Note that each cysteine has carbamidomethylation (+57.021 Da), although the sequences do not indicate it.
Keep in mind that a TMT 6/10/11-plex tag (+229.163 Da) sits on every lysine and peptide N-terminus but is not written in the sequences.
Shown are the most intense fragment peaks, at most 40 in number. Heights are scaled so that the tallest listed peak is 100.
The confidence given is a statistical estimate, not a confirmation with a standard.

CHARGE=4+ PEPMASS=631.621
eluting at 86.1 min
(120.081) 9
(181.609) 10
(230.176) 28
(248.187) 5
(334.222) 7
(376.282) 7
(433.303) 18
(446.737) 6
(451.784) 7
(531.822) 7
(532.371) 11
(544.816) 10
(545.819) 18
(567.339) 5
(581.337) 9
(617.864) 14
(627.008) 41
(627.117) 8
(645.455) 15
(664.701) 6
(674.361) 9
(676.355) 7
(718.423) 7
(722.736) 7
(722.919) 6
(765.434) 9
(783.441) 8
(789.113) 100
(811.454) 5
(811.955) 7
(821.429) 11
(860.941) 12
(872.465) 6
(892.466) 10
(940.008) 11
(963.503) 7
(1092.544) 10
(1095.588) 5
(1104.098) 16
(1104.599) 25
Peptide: WKEGEATLAPSLDLVGK with a sodium ion in place of a proton (+21.982 Da) (unlocalised)
Match confidence: tentative
Labelled peaks: [(376.282, "y1"), (433.303, "y2"), (451.784, "b3^2"), (532.371, "y3"), (544.816, "b5^2"), (567.339, "y9-NH3^2"), (627.117, "precursor-H2O^4"), (645.455, "y4"), (718.423, "y12^2"), (722.919, "b9^2"), (765.434, "y5-NH3"), (811.454, "y14^2"), (811.955, "y14^2 isotope"), (940.008, "b13^2")]

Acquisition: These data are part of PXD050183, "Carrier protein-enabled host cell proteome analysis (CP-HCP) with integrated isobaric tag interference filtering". Species of origin: Escherichia coli. Sample conditions: strain: DH5-alpha; material: cell lysate digest; medium: LB broth. Proteolytic enzyme: trypsin. Acquired on Orbitrap Fusion with HCD.